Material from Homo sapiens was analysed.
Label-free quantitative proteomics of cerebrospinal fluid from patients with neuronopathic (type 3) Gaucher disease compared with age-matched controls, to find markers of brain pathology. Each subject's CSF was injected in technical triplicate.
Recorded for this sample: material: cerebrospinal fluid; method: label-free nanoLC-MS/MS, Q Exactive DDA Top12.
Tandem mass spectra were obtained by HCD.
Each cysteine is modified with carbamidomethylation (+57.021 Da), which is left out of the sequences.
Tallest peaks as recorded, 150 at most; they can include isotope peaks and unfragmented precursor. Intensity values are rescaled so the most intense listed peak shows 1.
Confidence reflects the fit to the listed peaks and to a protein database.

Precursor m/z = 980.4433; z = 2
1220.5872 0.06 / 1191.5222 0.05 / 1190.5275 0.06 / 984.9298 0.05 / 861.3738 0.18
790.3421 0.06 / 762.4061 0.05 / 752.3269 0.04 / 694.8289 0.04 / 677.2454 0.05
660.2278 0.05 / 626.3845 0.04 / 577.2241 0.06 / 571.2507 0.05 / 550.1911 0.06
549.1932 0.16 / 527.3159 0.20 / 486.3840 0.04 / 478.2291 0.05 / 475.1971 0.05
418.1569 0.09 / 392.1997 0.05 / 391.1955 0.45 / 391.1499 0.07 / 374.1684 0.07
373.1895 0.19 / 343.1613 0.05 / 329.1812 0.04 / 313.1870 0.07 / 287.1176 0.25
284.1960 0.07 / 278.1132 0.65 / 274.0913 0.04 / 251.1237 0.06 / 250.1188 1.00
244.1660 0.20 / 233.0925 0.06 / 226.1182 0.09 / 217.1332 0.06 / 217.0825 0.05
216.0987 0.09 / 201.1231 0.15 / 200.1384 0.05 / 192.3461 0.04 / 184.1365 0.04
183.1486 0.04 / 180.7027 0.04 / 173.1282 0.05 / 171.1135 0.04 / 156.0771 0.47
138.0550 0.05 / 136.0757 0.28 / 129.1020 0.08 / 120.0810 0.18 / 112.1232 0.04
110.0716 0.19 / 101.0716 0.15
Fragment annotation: y1 +H at 156.0771, y2 +M at 287.1176, y3 +M at 418.1569, y4 +M at 549.1932, y5 +Q at 677.2454, y6 +I at 790.3421, y7 +A at 861.3738, y10 +SEI at 1190.5275, b2 +NY at 278.1132, b3 +I at 391.1955, b4 +S at 478.2291, y5-NH3 at 660.2278, b3-H2O at 373.1895, b3-NH3 at 374.1684, b6-NH3 at 752.3269, a2 at 250.1188, int IS-CO at 173.1282, int IS at 201.1231, int SQ at 216.0987, int SE at 217.0825, int AIQ at 313.1870, int ISQ at 329.1812, Q immonium at 101.0716, H immonium at 110.0716, Y immonium at 136.0757, a2+i at 251.1237, b3+i at 392.1997, y10+i at 1191.5222
Possible identities: {"NYISQYSEIAIQMMMH isolated at M+1": "probable"}
Modifications: none
Formula: C85H131N21O26S3
Theoretical neutral mass: 1957.8736 Da
Explained intensity: 72%
Bond coverage: 11 of 15
Source protein: Prosaposin (PSAP, P07602)
Residues: 243-258